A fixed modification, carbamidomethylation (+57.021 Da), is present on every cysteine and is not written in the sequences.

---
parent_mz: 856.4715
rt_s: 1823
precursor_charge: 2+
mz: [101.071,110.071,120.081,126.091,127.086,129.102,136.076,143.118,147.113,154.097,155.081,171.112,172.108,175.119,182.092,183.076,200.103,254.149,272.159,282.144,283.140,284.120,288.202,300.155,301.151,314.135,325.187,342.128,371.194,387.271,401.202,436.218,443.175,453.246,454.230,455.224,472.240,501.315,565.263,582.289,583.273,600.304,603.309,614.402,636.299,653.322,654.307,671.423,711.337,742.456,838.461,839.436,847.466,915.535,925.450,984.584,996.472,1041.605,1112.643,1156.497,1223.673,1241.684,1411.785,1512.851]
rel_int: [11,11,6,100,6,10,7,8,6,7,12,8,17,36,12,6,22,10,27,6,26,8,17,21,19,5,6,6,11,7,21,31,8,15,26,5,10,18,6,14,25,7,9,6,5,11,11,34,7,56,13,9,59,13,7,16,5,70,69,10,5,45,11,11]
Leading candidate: QATK[+42.0106]EAGEIAGLNVLR (99%)
Mods: acetylation on K4; Monoisotopic mass: 1710.9264 Da; Error: +1.2 ppm; Bonds covered: 13 of 15; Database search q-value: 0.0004; Protein: Chaperone protein DnaK (dnaK, Q05558); Residues: 128-143; Species: Streptomyces coelicolor; Observed mass: 1710.928 Da
Identified fragments: a1 101.071 | Imm-K(ac)-NH3 126.091 | Imm-K(ac) 143.118 | GL internal 171.112 | a2 172.108 | y1 175.119 | b2-H2O 182.092 | b2-NH3 183.076 | b2 200.103 | TK[+42.0106]-H2O internal 254.149 | TK[+42.0106] internal 272.159 | K[+42.0106]E-H2O internal 282.144 | b3-H2O 283.140 | b3-NH3 284.120 | y2 288.202 | K[+42.0106]E internal 300.155 | b3 301.151 | K[+42.0106]EA internal 371.194 | y3 387.271 | TK[+42.0106]E internal 401.202 | b4-H2O 453.246 | b4-NH3 454.230 | ATK[+42.0106]E internal 472.240 | y4 501.315 | b5-H2O 582.289 | b5-NH3 583.273 | b5 600.304 | y5 614.402 | b6-H2O 653.322 | b6-NH3 654.307 | y6 671.423 | b7-NH3 711.337 | y7 742.456 | parent-H2O 2+ 847.466 | y9 984.584 | y10 1041.605 | y11 1112.643 | y12-H2O 1223.673 | y12 1241.684 | y13 1411.785 | y14 1512.851

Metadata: Taxonomy: Streptomyces coelicolor. The sample: strain: M145; material: mycelium cells; medium: TSB with 50 mM glucose; time: log phase, 2 days. The digesting enzyme was trypsin. Run on Q Exactive HF-X, fragmented with HCD.